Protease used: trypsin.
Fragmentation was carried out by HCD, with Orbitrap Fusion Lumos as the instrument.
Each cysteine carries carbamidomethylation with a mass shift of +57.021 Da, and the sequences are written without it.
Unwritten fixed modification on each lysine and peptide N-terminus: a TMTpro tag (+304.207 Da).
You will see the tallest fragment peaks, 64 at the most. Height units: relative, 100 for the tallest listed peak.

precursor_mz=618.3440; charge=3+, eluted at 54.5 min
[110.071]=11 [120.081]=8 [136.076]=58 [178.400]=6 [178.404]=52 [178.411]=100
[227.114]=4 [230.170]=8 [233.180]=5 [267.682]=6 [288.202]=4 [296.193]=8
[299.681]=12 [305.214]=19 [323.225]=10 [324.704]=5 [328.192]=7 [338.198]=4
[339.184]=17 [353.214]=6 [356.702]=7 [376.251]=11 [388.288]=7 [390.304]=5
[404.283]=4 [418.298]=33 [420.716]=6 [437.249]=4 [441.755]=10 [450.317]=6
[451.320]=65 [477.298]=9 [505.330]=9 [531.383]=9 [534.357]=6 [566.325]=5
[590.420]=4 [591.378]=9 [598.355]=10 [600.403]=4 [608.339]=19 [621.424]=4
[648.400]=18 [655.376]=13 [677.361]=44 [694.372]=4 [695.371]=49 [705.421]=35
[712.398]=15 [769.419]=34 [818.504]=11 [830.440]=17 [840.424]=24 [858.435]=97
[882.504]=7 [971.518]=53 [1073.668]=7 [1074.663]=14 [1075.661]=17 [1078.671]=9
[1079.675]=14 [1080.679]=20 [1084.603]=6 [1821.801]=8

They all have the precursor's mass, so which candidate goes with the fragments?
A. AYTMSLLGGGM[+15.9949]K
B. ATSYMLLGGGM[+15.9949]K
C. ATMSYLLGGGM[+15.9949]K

C - ATMSYLLGGGM[+15.9949]K. Matches among the b and y ions: 14 for A, 15 for B and 17 for C.

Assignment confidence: very high
Fragment ions: {"b5": 858.435, "y1": 451.320, "imm. Y": 136.076, "b6": 971.518, "b4": 695.371, "b4-H2O": 677.361, "y5-CH4SO": 705.421, "y5": 769.419, "b5-H2O": 840.424, "intact tag": 305.214, "b3": 608.339, "y4-CH4SO": 648.400, "a5": 830.440, "y4": 712.398, "y3": 655.376, "y2++": 299.681, "b1": 376.251, "y6-CH4SO": 818.504, "y6++": 441.755, "y2": 598.355, "b2": 477.298, "y3-CH4SO": 591.378, "y3-CH4SO++": 296.193, "y3++": 328.192, "y6": 882.504, "y4++": 356.702, "y2-CH4SO": 534.357, "b7": 1084.603, "y2-CH4SO++": 267.682, "y4-CH4SO++": 324.704}